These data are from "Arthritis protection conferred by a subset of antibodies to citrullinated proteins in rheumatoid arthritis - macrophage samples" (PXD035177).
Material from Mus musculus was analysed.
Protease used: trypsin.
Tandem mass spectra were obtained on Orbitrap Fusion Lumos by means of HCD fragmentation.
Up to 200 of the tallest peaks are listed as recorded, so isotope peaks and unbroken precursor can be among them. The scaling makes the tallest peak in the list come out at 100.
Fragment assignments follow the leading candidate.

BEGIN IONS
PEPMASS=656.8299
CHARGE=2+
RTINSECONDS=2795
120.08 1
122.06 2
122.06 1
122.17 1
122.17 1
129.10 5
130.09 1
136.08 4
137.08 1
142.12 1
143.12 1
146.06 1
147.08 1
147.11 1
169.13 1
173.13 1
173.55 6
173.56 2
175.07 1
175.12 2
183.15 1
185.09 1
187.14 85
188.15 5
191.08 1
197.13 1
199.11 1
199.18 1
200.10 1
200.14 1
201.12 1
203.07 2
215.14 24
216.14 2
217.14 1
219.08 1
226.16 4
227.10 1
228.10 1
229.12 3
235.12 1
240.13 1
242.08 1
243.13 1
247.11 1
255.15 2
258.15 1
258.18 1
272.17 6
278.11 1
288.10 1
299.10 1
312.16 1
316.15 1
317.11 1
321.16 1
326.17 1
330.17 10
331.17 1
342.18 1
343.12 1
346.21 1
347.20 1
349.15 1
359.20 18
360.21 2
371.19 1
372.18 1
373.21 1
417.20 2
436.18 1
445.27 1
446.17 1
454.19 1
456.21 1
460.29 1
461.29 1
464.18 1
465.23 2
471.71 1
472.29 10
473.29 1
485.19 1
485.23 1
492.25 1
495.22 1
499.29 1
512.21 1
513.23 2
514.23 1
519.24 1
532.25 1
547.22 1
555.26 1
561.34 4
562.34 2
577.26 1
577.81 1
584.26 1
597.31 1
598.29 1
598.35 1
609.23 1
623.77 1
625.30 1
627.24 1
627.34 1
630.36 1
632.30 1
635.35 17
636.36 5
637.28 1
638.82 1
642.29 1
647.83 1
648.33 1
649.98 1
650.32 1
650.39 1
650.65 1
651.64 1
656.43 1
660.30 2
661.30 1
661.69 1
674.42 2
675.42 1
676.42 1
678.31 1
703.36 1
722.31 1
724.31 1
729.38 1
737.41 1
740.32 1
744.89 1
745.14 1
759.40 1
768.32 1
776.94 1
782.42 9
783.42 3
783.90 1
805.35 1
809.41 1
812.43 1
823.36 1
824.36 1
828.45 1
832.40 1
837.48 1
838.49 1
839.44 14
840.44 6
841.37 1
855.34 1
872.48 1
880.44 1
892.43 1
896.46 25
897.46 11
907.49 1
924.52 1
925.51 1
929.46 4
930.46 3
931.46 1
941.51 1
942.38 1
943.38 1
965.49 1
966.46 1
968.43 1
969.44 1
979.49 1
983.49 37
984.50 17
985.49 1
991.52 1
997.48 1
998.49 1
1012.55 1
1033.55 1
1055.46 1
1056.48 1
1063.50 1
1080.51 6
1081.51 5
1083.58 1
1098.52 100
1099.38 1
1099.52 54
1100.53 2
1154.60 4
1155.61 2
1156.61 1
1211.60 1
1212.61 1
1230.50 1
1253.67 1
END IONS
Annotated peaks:
- y10, 1098.52
- a2, 187.14
- y10 13C, 1099.52
- y9, 983.49
- y8, 896.46
- b2, 215.14
- y3, 359.20
- y5, 635.35
- y9 13C, 984.50
- y7, 839.44
- y8 13C, 897.46
- y4, 472.29
- b3, 330.17
- y6, 782.42
- y2, 272.17
- y7 13C, 840.44
- y10-H2O, 1080.51
- a2 13C, 188.15
- y10-H2O 13C, 1081.51
- y5 13C, 636.36
- imm(Y), 136.08
- y6 13C, 783.42
- int LD, 229.12
- y1, 175.12
- y10 13C2, 1100.53
- int DS, 203.07
- b4, 417.20
- y3 13C, 360.21
- y2-NH3, 255.15
- b7-H2O, 660.30
- b6-H2O, 513.23
- b2 13C, 216.14
- y3-NH3, 342.18
- b3-H2O, 312.16
- int DS-CO, 175.07
- int DSGG, 317.11
- y4 13C, 473.29
- y11, 1211.60
- imm(F), 120.08
- b7, 678.31
- b8, 841.37
- y9-H2O, 965.49
- int LDS, 316.15
- a7, 650.32
- b3 13C, 331.17
- b8-H2O, 823.36
- b2-H2O, 197.13
- int SGGF, 349.15
- int IS, 201.12
- y11-H2O++, 597.31
- y11 13C, 1212.61
- b5-H2O, 456.21
- imm(Y) 13C, 137.08
- y9++, 492.25
- int IS-CO, 173.13
- y9 13C2, 985.49
- b6-H2O 13C, 514.23
- b8-H2O 13C, 824.36
- b7-H2O 13C, 661.30
- y9-NH3, 966.46
- p-H2O++, 647.83
- int SP, 185.09
Assignment: TLDSGGFYISPR (99%)
Chemical formula: C59H89N15O19
Calculated mass: 1311.6459 Da
Precursor error: -0.5 ppm
Intensity explained: 79%
Species: Mus musculus